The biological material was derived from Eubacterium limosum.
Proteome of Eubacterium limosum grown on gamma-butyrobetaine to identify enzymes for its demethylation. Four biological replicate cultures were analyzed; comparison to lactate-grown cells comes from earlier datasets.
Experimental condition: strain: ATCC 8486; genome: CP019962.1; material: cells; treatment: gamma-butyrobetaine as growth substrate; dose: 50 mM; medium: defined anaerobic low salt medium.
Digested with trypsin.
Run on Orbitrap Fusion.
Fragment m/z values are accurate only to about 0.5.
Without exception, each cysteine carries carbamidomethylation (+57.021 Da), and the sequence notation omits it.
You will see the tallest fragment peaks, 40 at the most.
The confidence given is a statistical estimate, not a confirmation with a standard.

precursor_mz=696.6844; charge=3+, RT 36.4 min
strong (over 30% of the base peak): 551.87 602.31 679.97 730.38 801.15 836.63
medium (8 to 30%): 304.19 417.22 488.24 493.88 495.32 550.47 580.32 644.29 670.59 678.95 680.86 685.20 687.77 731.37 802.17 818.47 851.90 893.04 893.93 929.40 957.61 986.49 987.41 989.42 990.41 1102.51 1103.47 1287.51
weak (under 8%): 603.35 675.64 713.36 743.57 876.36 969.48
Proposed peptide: SPVNFSDELLGQAQNALER, confident
Mods: none | Elemental formula: C89H142N26O32 | Monoisotopic mass: 2087.0283 Da | Explained intensity: 85% | Bond coverage: 11 of 18 | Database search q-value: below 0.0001 | Protein: Cysteine--tRNA ligase (cysS, A0AAC9QVI0) | Position in protein: 298-316 | Protein's organism: Eubacterium limosum | Residues whose order the peaks leave open: S1-E8
Peak annotations: 304.19 is y2, 417.22 is y3, 488.24 is y4, 493.88 is y9 2+, 495.32 is b9 2+, 550.47 is y10 2+, 551.87 is b10 2+, 580.32 is b11 2+, 602.31 is y5, 603.35 is y5 isotope, 644.29 is b12 2+, 679.97 is b13 2+, 713.36 is y6-NH3, 730.38 is y6, 731.37 is y6 isotope, 801.15 is b15 2+, 836.63 is b16 2+, 876.36 is b8, 893.04 is b17 2+, 929.40 is y8, 957.61 is b18 2+, 969.48 is y9-NH3, 986.49 is y9, 987.41 is y9 isotope, 989.42 is b9, 990.41 is b9 isotope, 1102.51 is b10, 1103.47 is b10 isotope, 1287.51 is b12